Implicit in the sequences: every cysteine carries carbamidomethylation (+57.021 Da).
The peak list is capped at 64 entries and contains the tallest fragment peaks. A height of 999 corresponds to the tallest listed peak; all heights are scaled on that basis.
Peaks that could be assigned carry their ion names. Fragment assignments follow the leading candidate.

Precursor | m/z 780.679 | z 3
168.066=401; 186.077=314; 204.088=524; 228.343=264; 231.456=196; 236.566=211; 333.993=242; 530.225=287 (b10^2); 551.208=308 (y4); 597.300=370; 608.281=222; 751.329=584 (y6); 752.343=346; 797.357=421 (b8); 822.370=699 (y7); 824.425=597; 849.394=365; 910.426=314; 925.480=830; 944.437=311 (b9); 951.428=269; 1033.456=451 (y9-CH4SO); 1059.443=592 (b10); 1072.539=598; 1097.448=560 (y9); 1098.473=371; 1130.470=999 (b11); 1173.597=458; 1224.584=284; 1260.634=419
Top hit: NRDAPEGGFDAIM[Oxidation]QATVCDEK
Match confidence: 90%
Runners-up: -
Chemical formula: C95H150N28O37S2; Explained intensity: 41%; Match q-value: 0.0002; Neutral mass: 2339.015 Da; Residues whose order the peaks leave open: N1-G8, M13-Q14, T16-V17, C18-K21

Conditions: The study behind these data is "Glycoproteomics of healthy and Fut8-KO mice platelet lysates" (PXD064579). The sample originates from Mus musculus. Conditions of this sample: material: platelet lysate; extract: HILIC glycopeptide enrichment of tryptic peptides. The proteins were cleaved with trypsin. MS2 spectra: HCD, acquired on Orbitrap Exploris 480.